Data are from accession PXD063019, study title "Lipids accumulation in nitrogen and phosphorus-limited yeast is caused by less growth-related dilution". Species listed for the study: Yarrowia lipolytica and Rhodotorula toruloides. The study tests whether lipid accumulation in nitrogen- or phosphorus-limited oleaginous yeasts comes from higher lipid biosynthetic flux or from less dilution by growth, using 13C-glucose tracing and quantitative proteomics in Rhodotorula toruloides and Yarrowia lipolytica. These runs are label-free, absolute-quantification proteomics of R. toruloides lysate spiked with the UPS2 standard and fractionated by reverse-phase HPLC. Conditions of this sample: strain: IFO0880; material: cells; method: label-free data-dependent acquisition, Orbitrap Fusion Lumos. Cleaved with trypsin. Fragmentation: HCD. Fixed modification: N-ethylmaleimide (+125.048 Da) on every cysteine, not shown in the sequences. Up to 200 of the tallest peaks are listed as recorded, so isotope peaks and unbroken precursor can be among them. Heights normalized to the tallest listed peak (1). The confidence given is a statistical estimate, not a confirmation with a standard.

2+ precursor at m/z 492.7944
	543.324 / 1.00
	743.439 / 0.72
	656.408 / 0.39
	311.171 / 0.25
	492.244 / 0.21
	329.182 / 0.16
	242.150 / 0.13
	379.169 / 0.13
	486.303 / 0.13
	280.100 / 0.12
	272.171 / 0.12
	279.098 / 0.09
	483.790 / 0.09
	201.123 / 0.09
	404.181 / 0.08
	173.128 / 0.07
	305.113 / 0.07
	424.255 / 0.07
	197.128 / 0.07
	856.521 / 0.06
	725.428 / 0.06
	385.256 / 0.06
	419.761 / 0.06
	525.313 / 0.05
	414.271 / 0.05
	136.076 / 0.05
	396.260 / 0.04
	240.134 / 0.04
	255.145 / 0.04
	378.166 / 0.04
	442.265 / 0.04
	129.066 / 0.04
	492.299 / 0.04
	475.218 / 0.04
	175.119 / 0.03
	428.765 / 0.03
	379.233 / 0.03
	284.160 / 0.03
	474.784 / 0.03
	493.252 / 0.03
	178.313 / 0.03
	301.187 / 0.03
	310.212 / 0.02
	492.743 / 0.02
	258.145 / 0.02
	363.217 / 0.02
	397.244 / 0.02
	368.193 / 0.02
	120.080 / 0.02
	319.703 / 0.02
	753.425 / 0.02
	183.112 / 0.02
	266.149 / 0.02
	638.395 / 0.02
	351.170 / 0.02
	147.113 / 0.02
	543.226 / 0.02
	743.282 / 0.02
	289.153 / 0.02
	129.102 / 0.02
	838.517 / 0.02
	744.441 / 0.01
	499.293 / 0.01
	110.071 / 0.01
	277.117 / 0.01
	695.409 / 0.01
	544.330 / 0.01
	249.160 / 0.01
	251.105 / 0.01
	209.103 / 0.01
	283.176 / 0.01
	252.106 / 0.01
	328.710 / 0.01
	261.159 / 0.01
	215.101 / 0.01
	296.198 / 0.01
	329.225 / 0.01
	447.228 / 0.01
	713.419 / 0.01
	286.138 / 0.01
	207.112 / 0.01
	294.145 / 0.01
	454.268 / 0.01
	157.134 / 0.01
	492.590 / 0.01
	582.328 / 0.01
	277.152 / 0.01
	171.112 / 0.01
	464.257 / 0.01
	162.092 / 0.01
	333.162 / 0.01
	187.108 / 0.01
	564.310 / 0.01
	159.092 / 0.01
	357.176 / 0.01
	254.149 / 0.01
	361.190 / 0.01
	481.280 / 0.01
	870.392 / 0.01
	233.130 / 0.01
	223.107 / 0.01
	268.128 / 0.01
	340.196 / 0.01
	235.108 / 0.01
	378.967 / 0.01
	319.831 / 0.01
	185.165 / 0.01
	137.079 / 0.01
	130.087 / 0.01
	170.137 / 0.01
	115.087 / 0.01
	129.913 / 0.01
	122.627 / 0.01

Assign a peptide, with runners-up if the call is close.
GALSLGTLPR
Conf.: 99%

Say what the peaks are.
175.12 y1, 272.17 y2, 385.26 y3, 486.30 y4, 543.32 y5, 656.41 y6, 328.71 y6^2, 743.44 y7, 856.52 y8, 428.77 y8^2, 129.07 b2, 242.15 b3, 329.18 b4, 442.27 b5, 713.42 b8, 255.15 y2-NH3, 525.31 y5-H2O, 638.40 y6-H2O, 319.70 y6-H2O^2, 725.43 y7-H2O, 363.22 y7-H2O^2, 838.52 y8-H2O, 419.76 y8-H2O^2, 311.17 b4-H2O, 424.26 b5-H2O, 481.28 b6-H2O, 582.33 b7-H2O, 695.41 b8-H2O, 301.19 a4, 414.27 a5, 483.79 precursor-H2O^2, 171.11 int LG, 173.13 int LS-CO, 183.11 int LS-H2O, 201.12 int LS, 240.13 int SLG-H2O, 258.15 int SLG, 544.33 y5 iso1, 744.44 y7 iso1

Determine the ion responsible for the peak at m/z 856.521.
The peak at m/z 856.521 belongs to y8, i.e. the last 8 residues (LSLGTLPR), charge 1+.